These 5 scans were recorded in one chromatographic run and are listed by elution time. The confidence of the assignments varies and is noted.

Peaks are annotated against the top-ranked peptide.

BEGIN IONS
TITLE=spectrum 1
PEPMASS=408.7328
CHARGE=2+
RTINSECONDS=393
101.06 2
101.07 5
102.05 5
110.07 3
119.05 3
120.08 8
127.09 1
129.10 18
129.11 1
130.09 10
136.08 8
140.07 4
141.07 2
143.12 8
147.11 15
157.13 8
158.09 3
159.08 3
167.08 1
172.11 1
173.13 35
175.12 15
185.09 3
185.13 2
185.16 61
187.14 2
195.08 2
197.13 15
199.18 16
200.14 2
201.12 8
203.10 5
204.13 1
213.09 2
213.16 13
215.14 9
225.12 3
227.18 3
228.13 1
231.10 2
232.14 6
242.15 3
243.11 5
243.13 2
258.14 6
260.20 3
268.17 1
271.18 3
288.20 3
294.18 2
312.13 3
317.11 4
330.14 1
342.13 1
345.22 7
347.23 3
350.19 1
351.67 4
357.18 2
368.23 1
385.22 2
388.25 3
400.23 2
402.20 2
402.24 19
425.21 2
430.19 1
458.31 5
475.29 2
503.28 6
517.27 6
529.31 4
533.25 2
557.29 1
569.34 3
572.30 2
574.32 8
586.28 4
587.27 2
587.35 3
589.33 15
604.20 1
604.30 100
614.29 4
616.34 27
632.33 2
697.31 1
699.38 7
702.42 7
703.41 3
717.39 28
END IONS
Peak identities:
  175.12 y1
  288.20 y2
  402.24 y3
  517.27 y4
  604.30 y5
  717.39 y6
  213.16 b2
  158.09 y1-NH3
  271.18 y2-NH3
  385.22 y3-NH3
  587.27 y5-NH3
  699.38 y6-H2O
  350.19 y6-H2O 2+
  185.16 a2
  173.13 int LS-CO
  200.14 int NI-CO
  201.12 int LS
  228.13 int NI
  317.11 int SDN
  430.19 int LSDN
  129.11 immonium R
Best hit: VLSDNIR
Estimated confidence: 98%
Could also be: -
Backbone bonds with an ion: 6 of 6

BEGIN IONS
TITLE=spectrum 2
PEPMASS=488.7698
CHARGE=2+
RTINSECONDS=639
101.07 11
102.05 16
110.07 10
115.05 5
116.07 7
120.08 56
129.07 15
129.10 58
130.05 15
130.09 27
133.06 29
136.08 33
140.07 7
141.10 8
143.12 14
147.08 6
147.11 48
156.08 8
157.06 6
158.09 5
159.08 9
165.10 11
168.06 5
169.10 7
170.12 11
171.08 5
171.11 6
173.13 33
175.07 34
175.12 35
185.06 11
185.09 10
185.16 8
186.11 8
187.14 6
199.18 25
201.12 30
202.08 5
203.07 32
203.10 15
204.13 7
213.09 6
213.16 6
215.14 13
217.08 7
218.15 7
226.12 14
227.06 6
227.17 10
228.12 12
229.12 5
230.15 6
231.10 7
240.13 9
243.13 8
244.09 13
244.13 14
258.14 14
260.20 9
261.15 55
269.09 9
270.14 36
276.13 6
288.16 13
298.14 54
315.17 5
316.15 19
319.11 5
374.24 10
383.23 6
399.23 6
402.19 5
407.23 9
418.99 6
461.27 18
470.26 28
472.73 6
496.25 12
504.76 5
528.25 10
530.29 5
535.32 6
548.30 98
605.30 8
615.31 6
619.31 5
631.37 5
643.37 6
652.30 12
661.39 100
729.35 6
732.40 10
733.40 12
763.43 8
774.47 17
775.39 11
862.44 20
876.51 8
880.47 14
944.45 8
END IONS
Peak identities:
  147.11 y1
  261.15 y2
  374.24 y3
  461.27 y4
  548.30 y5
  661.39 y6
  774.47 y7
  203.07 b2
  316.15 b3
  129.10 y1-H2O
  130.09 y1-NH3
  244.13 y2-NH3
  530.29 y5-H2O
  643.37 y6-H2O
  185.06 b2-H2O
  298.14 b3-H2O
  175.07 a2
  288.16 a3
  315.17 int SIN
  402.19 int SSIN
Best hit: DSIISSINK
Estimated confidence: 99%
Could also be: -
Backbone bonds with an ion: 7 of 8

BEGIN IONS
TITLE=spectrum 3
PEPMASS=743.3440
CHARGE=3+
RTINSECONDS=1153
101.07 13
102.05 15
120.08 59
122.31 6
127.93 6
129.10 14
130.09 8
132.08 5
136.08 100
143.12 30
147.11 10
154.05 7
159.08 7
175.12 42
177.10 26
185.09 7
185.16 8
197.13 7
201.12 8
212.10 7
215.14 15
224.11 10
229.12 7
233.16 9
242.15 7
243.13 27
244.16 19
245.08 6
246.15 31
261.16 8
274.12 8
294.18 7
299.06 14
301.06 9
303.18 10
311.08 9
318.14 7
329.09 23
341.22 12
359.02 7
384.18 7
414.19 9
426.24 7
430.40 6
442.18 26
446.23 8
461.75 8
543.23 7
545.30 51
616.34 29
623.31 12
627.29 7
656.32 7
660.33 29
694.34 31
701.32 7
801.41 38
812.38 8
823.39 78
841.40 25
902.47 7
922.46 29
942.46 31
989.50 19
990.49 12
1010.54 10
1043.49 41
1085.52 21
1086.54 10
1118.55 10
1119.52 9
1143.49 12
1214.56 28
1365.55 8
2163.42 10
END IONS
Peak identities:
  175.12 y1
  303.18 y2
  545.30 y4
  660.33 y5
  823.39 y6
  922.46 y7
  1085.52 y8
  1214.56 y9
  243.13 b2
  627.29 b6
  1143.49 b10
  215.14 a2
  384.18 int PSAQ
  101.07 immonium Q
  102.05 immonium E
  136.08 immonium Y
Best hit: LEEPSAQC(+57.02)VEYVYDELQR
Estimated confidence: 99%
Could also be: -
Backbone bonds with an ion: 10 of 17

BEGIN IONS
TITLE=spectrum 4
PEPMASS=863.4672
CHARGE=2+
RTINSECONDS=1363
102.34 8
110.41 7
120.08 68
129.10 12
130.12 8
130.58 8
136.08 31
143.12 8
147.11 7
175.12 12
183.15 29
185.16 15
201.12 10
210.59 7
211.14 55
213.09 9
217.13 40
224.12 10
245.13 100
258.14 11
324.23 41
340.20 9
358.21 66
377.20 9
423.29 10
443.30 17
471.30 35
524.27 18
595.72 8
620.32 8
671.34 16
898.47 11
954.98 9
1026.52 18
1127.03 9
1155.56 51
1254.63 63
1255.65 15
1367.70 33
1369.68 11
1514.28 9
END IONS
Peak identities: nothing assigned
Best hit: none found

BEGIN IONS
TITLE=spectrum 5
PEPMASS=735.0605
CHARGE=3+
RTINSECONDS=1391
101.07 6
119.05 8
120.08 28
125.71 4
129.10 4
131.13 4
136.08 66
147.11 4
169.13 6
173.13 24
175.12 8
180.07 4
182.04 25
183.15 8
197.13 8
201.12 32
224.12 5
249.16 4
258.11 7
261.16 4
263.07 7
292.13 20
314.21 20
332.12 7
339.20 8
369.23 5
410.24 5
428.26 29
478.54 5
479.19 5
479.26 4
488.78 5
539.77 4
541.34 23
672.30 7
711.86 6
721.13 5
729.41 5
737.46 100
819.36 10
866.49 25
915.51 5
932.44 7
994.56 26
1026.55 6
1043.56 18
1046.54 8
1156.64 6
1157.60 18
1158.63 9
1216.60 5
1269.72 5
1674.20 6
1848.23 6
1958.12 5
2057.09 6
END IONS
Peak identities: nothing assigned
Best hit: no reliable match

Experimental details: The study's record names Dictyostelium discoideum and Salmonella enterica subsp. enterica serovar Typhimurium str. 14028S. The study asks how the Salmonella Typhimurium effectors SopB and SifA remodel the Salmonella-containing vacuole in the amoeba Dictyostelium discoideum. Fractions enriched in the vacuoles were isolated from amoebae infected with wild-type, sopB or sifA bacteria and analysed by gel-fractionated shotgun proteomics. Sample details: fraction: gel slice 3. Digestion protease: trypsin. Fragmentation by HCD; spectra measured on Q Exactive.